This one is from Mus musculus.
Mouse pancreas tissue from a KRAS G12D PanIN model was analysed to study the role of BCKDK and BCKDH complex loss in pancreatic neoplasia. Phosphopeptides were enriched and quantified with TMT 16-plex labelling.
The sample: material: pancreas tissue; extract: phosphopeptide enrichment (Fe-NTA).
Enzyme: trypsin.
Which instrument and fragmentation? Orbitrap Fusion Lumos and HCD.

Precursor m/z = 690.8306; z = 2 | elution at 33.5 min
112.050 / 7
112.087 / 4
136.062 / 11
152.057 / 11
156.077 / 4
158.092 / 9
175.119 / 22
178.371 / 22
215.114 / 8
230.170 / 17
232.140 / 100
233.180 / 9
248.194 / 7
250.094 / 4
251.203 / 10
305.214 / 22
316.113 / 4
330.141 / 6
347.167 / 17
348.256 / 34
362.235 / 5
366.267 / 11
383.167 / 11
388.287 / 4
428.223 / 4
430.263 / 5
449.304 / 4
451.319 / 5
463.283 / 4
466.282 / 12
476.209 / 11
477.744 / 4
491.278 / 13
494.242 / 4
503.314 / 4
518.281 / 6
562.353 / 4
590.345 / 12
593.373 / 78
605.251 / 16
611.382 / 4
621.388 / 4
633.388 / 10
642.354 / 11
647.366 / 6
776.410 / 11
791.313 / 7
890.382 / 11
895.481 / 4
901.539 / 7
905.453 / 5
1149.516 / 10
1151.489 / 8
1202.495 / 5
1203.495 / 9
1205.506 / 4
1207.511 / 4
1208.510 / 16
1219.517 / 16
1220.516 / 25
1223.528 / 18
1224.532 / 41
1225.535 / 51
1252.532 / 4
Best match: [+304.2071]-GEVGEEEDGR [high, 99%]
PTMs: a TMTpro tag on the N-terminus; Elemental formula: C49[13C]7H90N14[15N]2O24; Error: -1.7 ppm; Source protein: Cholecystokinin receptor type A (Cckar, O08786); Precursor neutral mass: 1379.647 Da; Residues the ladder does not order: none
Assigned peaks: 112.087 [Imm-R-NH3]; 158.092 [y1-NH3]; 175.119 [y1]; 215.114 [y2-NH3]; 232.140 [y2]; 305.214 [cleaved tag]; 316.113 [GEE internal]; 330.141 [y3-NH3]; 347.167 [y3]; 362.235 [b1]; 463.283 [a2]; 476.209 [y4]; 491.278 [b2]; 562.353 [a3]; 590.345 [b3]; 605.251 [y5]; 647.366 [b4]; 776.410 [b5]; 791.313 [y7]; 890.382 [y8]; 905.453 [b6]; 1149.516 [b8]